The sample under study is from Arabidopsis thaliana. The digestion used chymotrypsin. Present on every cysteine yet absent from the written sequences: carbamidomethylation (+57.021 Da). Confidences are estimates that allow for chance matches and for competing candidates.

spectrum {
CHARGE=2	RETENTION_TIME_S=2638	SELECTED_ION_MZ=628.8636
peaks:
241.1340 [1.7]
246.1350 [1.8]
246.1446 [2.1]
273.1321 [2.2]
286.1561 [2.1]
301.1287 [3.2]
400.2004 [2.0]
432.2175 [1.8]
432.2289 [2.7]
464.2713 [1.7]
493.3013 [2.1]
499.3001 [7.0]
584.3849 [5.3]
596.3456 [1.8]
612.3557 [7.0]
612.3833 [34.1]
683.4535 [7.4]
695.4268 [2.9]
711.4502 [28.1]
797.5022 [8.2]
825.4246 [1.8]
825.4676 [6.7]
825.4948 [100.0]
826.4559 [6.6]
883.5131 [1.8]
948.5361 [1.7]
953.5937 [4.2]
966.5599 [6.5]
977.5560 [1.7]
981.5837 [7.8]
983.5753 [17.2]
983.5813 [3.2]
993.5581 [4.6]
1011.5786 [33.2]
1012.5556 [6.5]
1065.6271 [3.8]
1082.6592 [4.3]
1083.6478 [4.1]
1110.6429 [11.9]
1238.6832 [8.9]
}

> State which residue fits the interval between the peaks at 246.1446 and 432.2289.
The match is tryptophan (W): gap 186.0843, residue mass 186.0793.

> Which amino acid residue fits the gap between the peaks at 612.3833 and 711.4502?
The spacing comes out at 99.0669. That corresponds to valine (V), residue mass 99.0684.

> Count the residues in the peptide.
The peptide has 11 residues.

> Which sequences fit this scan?
ARVTALVNWVQ, very high

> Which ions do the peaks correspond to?
| m/z | ion |
|---|---|
| 246.1446 | y2 |
| 286.1561 | internal-WV |
| 301.1287 | internal-NW |
| 400.2004 | internal-VNW |
| 432.2289 | y3 |
| 499.3001 | b5 |
| 584.3849 | a6 |
| 612.3833 | b6 |
| 683.4535 | a7 |
| 711.4502 | b7 |
| 797.5022 | a8 |
| 825.4948 | b8 |
| 983.5813 | a9 |
| 993.5581 | b9-H2O |
| 1011.5786 | b9 |
| 1012.5556 | y9-NH3 |
| 1110.6429 | b10 |

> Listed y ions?
y2 and y3.